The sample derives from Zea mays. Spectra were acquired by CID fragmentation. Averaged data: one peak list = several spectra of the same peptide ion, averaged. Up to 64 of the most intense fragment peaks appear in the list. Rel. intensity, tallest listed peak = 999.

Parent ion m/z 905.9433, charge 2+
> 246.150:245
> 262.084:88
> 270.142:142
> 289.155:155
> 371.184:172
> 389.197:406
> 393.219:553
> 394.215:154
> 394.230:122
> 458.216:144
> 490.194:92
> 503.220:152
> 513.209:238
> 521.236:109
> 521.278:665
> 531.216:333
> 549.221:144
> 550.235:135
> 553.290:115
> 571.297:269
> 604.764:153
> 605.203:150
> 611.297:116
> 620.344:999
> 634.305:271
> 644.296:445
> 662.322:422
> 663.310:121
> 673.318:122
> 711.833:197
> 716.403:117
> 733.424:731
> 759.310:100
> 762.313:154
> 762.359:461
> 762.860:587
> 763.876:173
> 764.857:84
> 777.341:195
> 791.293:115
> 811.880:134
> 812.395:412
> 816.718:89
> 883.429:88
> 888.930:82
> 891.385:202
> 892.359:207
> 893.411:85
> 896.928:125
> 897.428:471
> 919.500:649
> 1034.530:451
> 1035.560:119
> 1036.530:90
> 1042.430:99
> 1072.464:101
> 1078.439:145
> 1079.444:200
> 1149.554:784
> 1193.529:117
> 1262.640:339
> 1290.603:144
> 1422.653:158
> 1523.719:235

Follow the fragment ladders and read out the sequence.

Since the precursor at m/z 905.9433 has charge 2+, its neutral mass is 1809.872 Da.

The y-ion series, read from the C-terminus, with a start of 19.018 (water plus a proton):
y2 246.150: +227.132 = possibly A + R, or L/I + N, or Q + V
y3 393.219: +147.069 = F
y4 521.278: +128.059 = Q
y5 620.344: +99.066 = V
y6 733.424: +113.080 = L/I
y7 919.500: +186.076 = W
y8 1034.530: +115.030 = D
y9 1149.554: +115.024 = D
y10 1262.640: +113.086 = L/I
y ion 1422.653: +160.013 = possibly C + G
y ion 1523.719: +101.066 = T
MH+ minus the last y ion: 287.16 = possibly M + R

For the b series, read from the N-terminus and start from a proton (1.007):
b ion 389.197: +388.190 = a stretch that the mass alone does not identify
b ion 549.221: +160.024 = possibly C + G
b ion 662.322: +113.101 = L/I
b ion 777.341: +115.019 = D
b ion 892.359: +115.018 = D
b ion 1078.439: +186.080 = W
b ion 1290.603: +212.164 = possibly L/I + V

What the steps support is (287.16 Da)T(160.024 Da)LDDWLVQF(227.132 Da); they leave the rest open. L stands for leucine or isoleucine, which have the same mass.

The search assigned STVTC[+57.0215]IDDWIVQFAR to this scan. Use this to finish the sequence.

Gap 287.16 -> STV (287.148)
Gap 160.024 -> C[+57.0215] (160.031)
Gap 227.132 -> AR (227.138)
The peptide's calculated mass is 1809.872 Da.

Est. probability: 0.99
Annotation:
246.150	y2
262.084	internal-TC[+57.0215]
270.142	b3-H2O
371.184	b4-H2O
389.197	b4
393.219	y3
394.215	y3 isotope
490.194	internal-TC[+57.0215]ID
521.236	a5
521.278	y4
531.216	b5-H2O
549.221	b5
620.344	y5
634.305	a6
644.296	b6-H2O
662.322	b6
711.833	y11++
716.403	y6-NH3
733.424	y6
759.310	b7-H2O
762.359	y12++
762.860	y12++ isotope
777.341	b7
811.880	y13++
892.359	b8
896.928	parent-H2O++
897.428	parent-NH3++
919.500	y7
1034.530	y8
1078.439	b9
1149.554	y9
1262.640	y10
1290.603	b11
1422.653	y11
1523.719	y12